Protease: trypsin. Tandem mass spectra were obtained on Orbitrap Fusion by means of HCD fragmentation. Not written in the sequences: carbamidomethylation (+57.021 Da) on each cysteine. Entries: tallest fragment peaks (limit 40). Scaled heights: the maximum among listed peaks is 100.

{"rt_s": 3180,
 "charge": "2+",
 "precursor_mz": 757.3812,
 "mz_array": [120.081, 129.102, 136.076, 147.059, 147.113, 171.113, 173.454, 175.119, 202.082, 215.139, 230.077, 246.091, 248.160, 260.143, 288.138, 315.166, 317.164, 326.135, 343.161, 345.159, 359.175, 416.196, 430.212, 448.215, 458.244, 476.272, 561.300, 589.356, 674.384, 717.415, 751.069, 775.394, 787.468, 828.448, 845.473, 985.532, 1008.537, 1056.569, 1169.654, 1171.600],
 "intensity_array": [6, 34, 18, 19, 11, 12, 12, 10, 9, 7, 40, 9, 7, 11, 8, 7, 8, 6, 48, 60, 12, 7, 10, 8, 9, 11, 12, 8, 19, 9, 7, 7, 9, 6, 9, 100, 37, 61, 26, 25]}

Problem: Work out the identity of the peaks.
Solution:
129.102: y1-H2O
136.076: imm Y
147.113: y1
202.082: a2
230.077: b2
248.160: y2
315.166: a3
326.135: b3-NH3
343.161: b3
476.272: y4
589.356: y5
717.415: y6
828.448: y7-NH3
845.473: y7
1008.537: y8
1171.600: y9

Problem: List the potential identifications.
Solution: NDLYYQQIDLTK
ID confidence: 0.99

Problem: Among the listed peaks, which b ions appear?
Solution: b2 and b3.

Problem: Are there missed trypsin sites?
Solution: There are none.

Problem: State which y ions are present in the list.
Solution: y1, y2, y4, y5, y6, y7, y8 and y9.